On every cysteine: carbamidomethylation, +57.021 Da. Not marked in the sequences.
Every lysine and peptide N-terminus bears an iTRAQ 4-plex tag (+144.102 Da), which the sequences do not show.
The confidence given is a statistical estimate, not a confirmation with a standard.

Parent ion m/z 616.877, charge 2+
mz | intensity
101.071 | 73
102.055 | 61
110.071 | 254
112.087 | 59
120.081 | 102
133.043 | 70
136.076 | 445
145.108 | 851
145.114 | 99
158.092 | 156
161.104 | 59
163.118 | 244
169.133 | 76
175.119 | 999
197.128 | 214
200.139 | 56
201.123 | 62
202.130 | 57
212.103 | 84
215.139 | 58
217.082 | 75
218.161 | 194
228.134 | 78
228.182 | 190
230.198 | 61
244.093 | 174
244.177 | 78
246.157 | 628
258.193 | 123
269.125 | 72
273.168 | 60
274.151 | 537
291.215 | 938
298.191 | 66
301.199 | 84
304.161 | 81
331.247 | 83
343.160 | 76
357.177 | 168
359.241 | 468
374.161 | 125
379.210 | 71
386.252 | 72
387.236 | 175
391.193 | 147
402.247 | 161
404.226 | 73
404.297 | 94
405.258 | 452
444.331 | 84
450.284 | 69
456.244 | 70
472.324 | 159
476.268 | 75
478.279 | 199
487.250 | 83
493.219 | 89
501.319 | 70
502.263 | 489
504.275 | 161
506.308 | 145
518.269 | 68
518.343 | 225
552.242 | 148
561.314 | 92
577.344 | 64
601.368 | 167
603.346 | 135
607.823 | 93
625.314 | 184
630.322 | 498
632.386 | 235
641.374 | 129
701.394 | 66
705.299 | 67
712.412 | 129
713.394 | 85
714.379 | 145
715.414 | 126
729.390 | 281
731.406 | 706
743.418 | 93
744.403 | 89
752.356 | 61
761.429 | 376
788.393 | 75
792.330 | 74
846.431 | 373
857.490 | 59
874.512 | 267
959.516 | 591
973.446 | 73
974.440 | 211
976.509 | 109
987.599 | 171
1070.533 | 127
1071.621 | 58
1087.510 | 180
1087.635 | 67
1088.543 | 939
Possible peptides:
1. TLIENLNK (prob. 0.99)
Modified residues: only the fixed ones
Explained intensity: 31%
Cleavages seen: 7 of 7
Protein: ER degradation-enhancing alpha-mannosidase-like protein 3 (Edem3, Q2HXL6)
Residues: 429-436
Peak identities: y1 = 291.215 | tag ion = 145.108 | b1 = 246.157 | b2 = 359.241 | y2 = 405.258 | y5 = 761.429 | y6 = 874.512 | y4 = 632.386 | y3 = 518.343 | a1 = 218.161 | y7 = 987.599 | int IEN = 357.177 | b4 = 601.368 | b3 = 472.324 | b5 = 715.414 | y5-H2O = 743.418 | y5-NH3 = 744.403 | a3 = 444.331 | a2 = 331.247 | y3-NH3 = 501.319 | E immonium = 102.055 | y6-NH3 = 857.490

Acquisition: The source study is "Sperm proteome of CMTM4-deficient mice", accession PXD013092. Species: Mus musculus. Experimental condition: material: sperm; itraq mix: Cmtm4 knockout and wild type. Proteins were subjected to digestion with trypsin. Source instrument: Q Exactive.